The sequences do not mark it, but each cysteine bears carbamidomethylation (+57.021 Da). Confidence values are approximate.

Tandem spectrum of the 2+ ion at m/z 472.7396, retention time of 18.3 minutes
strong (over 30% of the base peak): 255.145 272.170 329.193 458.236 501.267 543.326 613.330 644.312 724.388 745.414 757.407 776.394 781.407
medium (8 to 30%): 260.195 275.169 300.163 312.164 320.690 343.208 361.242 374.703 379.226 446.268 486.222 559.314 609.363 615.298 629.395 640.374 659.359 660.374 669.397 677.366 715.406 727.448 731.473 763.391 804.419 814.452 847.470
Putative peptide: YGDTFTLK
How sure: confident, 99%
Calculated monoisotopic mass: 943.4651 Da
Mass error: -0.5 ppm
Intensity explained: 17%
Backbone bonds with an ion: 5 of 7
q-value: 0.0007
Source protein: Cytochrome P450 hydroxylase (taH, Q9X7G9)
Position in protein: 57-64
Stretches of unproven order: T4-F5, L7-K8
Assignments: 260.195 y2 | 361.242 y3 | 609.363 y5 | 724.388 y6 | 763.391 y7-H2O | 781.407 y7

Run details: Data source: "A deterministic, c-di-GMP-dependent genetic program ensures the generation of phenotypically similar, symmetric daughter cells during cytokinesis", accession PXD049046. Taxon: Myxococcus xanthus. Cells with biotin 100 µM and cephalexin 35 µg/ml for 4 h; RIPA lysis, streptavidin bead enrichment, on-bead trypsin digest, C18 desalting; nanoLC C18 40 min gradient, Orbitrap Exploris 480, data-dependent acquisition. Experimental condition: material: cells; treatment: biotin 100 µM and cephalexin 35 µg/ml; time: 4 h; medium: 1% CTT liquid medium; extract: streptavidin enrichment of biotinylated proteins, on-bead tryptic digest. For digestion, trypsin was used. Instrument: Orbitrap Exploris 480; fragmentation: HCD.